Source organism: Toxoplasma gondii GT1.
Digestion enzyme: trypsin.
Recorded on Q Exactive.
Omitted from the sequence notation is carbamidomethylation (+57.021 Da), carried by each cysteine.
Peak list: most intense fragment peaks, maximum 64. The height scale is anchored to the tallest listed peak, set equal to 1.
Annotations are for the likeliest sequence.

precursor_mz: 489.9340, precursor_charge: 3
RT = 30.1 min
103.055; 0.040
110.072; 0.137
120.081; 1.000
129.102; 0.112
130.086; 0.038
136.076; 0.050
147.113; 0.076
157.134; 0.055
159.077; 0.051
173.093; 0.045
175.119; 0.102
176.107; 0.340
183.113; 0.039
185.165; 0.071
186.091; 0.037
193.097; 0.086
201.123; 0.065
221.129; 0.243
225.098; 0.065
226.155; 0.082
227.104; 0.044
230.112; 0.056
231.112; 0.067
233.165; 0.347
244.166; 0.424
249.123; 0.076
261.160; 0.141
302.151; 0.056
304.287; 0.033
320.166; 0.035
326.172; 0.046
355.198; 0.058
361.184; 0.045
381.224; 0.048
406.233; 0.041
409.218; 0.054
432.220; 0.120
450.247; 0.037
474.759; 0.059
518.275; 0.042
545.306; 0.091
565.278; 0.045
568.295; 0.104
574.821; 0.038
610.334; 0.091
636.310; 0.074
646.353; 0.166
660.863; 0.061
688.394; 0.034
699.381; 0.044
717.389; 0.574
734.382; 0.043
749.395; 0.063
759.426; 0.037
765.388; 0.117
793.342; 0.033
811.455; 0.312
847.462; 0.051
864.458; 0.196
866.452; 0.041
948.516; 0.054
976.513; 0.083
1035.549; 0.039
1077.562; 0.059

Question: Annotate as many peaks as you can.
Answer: 110.072 -> immonium H, 120.081 -> immonium F, 129.102 -> y1-H2O, 130.086 -> y1-NH3, 147.113 -> y1, 173.093 -> internal TA, 183.113 -> internal LS-H2O, 201.123 -> internal LS, 221.129 -> a2, 225.098 -> internal SH, 226.155 -> y2-H2O, 227.104 -> internal PE, 231.112 -> b2-H2O, 244.166 -> y2, 249.123 -> b2, 302.151 -> b3-H2O, 320.166 -> b3, 326.172 -> internal PEV, 355.198 -> y3-H2O, 406.233 -> y7++, 409.218 -> internal ALSH, 474.759 -> y8++, 518.275 -> y9++, 568.295 -> internal PEVLE, 574.821 -> y10++, 610.334 -> y11++, 660.863 -> y12++, 811.455 -> y7, 948.516 -> y8, 1035.549 -> y9, 1077.562 -> b10-H2O

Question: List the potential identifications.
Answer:
* FTALSHPEVLEPK, probability 99%